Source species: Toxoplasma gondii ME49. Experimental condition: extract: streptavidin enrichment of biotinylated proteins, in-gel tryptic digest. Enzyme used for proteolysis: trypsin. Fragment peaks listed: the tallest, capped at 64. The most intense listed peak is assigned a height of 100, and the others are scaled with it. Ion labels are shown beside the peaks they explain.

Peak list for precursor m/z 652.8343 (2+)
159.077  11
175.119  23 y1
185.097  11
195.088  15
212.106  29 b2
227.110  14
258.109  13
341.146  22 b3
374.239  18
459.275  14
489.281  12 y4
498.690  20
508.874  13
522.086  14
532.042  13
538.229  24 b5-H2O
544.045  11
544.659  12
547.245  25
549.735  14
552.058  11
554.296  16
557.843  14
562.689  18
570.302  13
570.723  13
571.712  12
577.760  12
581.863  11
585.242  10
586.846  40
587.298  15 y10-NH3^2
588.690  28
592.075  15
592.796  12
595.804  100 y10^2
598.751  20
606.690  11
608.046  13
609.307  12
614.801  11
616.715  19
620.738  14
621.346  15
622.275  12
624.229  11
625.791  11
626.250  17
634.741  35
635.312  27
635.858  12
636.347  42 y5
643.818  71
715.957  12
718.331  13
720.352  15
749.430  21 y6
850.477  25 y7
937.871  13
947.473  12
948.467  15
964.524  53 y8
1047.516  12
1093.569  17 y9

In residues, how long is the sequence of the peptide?
Number of residues: 11.

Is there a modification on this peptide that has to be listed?
No modification to report.

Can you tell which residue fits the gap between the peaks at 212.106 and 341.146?
Subtraction gives 129.040, which matches the residue mass of glutamate (E) (129.043).

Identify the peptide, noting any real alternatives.
NPENTIFDAKR
Assignment confidence: very strong
Other possibilities: none found

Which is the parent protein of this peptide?
Heat shock protein HSP70 (HSP70, A0A125YXI9), residues 62 to 72.

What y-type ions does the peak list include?
y1, y4, y5, y6, y7, y8, y9 and y10.